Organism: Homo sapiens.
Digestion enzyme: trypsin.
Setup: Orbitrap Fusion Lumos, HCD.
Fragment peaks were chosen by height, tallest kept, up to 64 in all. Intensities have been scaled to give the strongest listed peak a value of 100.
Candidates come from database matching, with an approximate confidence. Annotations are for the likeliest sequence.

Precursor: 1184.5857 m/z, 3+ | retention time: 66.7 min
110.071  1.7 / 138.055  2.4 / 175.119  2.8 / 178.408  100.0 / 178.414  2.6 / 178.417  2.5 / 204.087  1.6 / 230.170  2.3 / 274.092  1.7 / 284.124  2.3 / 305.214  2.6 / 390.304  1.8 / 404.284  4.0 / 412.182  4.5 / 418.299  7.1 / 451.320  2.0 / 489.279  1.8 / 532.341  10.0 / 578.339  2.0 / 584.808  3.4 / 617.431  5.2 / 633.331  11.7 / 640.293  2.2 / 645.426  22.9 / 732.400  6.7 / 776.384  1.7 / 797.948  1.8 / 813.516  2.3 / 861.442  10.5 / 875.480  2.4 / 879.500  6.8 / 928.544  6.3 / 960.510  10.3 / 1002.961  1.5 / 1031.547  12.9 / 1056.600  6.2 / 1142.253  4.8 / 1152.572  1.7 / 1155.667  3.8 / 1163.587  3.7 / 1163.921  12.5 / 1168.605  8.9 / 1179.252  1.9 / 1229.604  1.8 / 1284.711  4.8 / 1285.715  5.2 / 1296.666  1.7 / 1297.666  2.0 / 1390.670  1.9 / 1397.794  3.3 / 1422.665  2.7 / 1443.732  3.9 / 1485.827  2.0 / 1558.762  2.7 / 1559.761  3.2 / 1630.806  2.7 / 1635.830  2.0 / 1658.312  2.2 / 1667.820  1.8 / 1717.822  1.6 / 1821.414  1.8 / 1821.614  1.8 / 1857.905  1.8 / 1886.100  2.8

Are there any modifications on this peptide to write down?
Yes, this peptide carries a TMTpro tag on the N-terminus, oxidation on M12 and oxidation on M14.

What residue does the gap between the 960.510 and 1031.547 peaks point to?
A gap of 71.037 fits alanine (A), residue mass 71.037.

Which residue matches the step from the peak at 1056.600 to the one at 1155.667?
Observed difference: 99.067. Matching residue: valine (V). Residue mass: 99.068.

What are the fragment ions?
imm. H 110.071
y1 175.119
int PAD 284.124
cleaved tag 305.214
a1 390.304
int PADQ 412.182
b1 418.299
y4 489.279
b2 532.341
y11(2+) 584.808
a3 617.431
y6 633.331
int PADQVE 640.293
b3 645.426
y7 732.400
b5 813.516
y8 861.442
b6 928.544
y9 960.510
y10 1031.547
b7 1056.600
b8 1155.667
y11 1168.605
b9 1284.711
b9 isotope 1285.715
y12 1296.666
y12 isotope 1297.666
b10 1397.794
y13 1443.732
y14 1558.762
y14 isotope 1559.761

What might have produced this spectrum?
[TMTpro]-LNIPADQVELSM[Oxidation]GM[Oxidation]SADFQHAVEVGSTNVR
ID confidence: 99%

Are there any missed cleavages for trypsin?
Zero missed sites.